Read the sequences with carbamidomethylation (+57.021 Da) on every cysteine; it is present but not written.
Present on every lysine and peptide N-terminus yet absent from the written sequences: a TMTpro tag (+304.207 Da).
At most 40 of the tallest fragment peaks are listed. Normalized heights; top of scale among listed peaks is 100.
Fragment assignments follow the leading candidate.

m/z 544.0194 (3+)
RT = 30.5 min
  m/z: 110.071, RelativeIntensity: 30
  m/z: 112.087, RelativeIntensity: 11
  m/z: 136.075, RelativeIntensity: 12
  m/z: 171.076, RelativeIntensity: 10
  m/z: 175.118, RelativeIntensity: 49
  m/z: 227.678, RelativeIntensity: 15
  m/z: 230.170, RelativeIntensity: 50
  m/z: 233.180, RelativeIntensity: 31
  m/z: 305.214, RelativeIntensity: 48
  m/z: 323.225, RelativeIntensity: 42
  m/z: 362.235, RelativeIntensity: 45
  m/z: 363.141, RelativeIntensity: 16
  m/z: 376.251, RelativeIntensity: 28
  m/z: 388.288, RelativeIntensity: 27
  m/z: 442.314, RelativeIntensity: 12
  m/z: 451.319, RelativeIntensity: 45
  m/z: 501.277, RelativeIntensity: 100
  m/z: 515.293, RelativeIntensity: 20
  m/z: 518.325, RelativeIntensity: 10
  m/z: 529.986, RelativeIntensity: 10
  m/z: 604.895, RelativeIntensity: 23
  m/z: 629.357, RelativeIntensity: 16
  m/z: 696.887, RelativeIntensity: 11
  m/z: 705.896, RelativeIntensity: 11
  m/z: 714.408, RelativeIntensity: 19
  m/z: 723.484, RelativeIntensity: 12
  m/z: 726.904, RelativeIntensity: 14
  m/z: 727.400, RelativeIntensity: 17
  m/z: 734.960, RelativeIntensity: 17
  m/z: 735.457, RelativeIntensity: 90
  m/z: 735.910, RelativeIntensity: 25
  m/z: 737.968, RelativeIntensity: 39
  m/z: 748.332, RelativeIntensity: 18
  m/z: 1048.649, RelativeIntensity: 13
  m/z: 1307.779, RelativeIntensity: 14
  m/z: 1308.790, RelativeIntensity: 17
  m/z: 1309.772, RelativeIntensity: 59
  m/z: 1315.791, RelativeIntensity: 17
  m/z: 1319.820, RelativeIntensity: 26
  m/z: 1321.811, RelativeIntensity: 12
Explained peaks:
451.319,y1
442.314,y2 2+
376.251,b1
518.325,b3
305.214,intact tag
Sequence: AAATQKK
Chance of being right: 0.90
Next best: nothing close
Explained intensity: 13%

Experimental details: The sample was taken from Homo sapiens. Enzyme: trypsin. The measurements used Orbitrap Exploris 480 as the mass spectrometer and HCD for fragmentation.